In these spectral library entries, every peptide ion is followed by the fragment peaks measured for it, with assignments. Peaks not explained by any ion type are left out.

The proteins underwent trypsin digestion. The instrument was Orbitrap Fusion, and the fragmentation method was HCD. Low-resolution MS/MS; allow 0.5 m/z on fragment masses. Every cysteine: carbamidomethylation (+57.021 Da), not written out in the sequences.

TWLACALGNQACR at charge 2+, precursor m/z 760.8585
- 159.04 11 (imm. W)
- 175.02 11 (y1+)
- 260.12 57 (a2+)
- 288.09 85 (b2+)
- 373.13 32 (a3+)
- 401.18 28 (b3+)
- 525.29 21 (y9++)
- 534.21 16 (y4+)
- 648.25 19 (y5+)
- 685.34 17 (b6-H2O+)
- 705.36 96 (y6+)
- 706.39 25 (y6+ isotope)
- 818.29 52 (y7+)
- 819.45 19 (y7+ isotope)
- 889.45 27 (y8+)
- 890.46 11 (y8+ isotope)
- 1049.45 75 (y9+)
- 1050.41 30 (y9+ isotope)
- 1120.47 100 (y10+)
- 1121.43 38 (y10+ isotope)
- 1233.62 77 (y11+)
- 1234.59 24 (y11+ isotope)
ID confidence: 0.99

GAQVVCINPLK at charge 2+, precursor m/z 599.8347
- 129.03 31 (b2+)
- 147.04 18 (y1+)
- 229.04 43 (a3+)
- 257.11 62 (b3+)
- 260.15 10 (y2+)
- 328.29 20 (a4+)
- 339.18 11 (b4-NH3+)
- 356.11 16 (b4+)
- 357.25 39 (y3+)
- 358.26 10 (y3+ isotope)
- 453.22 12 (y4-H2O+)
- 471.27 21 (y4+)
- 584.42 28 (y5+)
- 591.04 25 (precursor-H2O++)
- 615.29 11 (b6+)
- 744.40 55 (y6+)
- 745.36 26 (y6+ isotope)
- 842.54 11 (b8+)
- 843.56 100 (y7+)
- 844.58 30 (y7+ isotope)
- 942.51 36 (y8+)
- 943.58 27 (y8+ isotope)
ID confidence: 0.99

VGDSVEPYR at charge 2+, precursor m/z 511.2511
- 129.14 23 (a2+)
- 157.10 32 (b2+)
- 175.10 20 (y1+)
- 272.10 22 (b3+)
- 332.12 9 (y5++)
- 338.22 6 (y2+)
- 341.17 15 (b4-H2O+)
- 359.16 14 (b4+)
- 418.18 9 (y3-NH3+)
- 430.28 9 (a5+)
- 435.26 71 (y3+)
- 436.30 16 (y3+ isotope)
- 440.25 9 (b5-H2O+)
- 458.21 6 (b5+)
- 502.47 46 (precursor-H2O++)
- 546.29 8 (y4-H2O+)
- 564.30 69 (y4+)
- 565.32 17 (y4+ isotope)
- 663.36 36 (y5+)
- 664.35 14 (y5+ isotope)
- 733.47 6 (y6-NH3+)
- 750.42 47 (y6+)
- 751.39 20 (y6+ isotope)
- 865.44 52 (y7+)
- 866.46 20 (y7+ isotope)
- 904.40 11 (y8-H2O+)
- 922.48 100 (y8+)
- 923.46 53 (y8+ isotope)
ID confidence: 0.99

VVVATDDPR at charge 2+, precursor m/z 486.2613
- 171.14 53 (a2+)
- 175.11 4 (y1+)
- 199.14 38 (b2+)
- 254.11 3 (y2-H2O+)
- 255.07 3 (y2-NH3+)
- 270.15 3 (a3+)
- 272.19 100 (y2+)
- 298.22 8 (b3+)
- 341.23 2 (a4+)
- 387.24 4 (y3+)
- 484.13 3 (y4-H2O+)
- 502.23 4 (y4+)
- 603.32 13 (y5+)
- 604.35 6 (y5+ isotope)
- 674.35 25 (y6+)
- 675.35 8 (y6+ isotope)
- 755.32 2 (y7-H2O+)
- 773.35 43 (y7+)
- 774.36 17 (y7+ isotope)
- 872.49 3 (y8+)
ID confidence: 0.99

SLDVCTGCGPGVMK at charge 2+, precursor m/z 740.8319
- 129.13 13 (y1-H2O+)
- 147.05 18 (y1+)
- 173.11 42 (a2+)
- 201.16 30 (b2+)
- 260.18 9 (y2-H2O+)
- 278.11 17 (y2+)
- 316.17 100 (b3+)
- 387.27 22 (a4+)
- 415.20 25 (b4+)
- 531.19 19 (y5+)
- 533.85 26 (y10++)
- 588.39 23 (y6+)
- 805.37 34 (y8+)
- 806.33 10 (y8+ isotope)
- 888.44 12 (y9-H2O+)
- 906.43 67 (y9+)
- 907.57 13 (y9+ isotope)
- 1066.42 100 (y10+)
- 1067.30 27 (y10+ isotope)
- 1165.47 21 (y11+)
- 1280.42 28 (y12+)
ID confidence: 0.99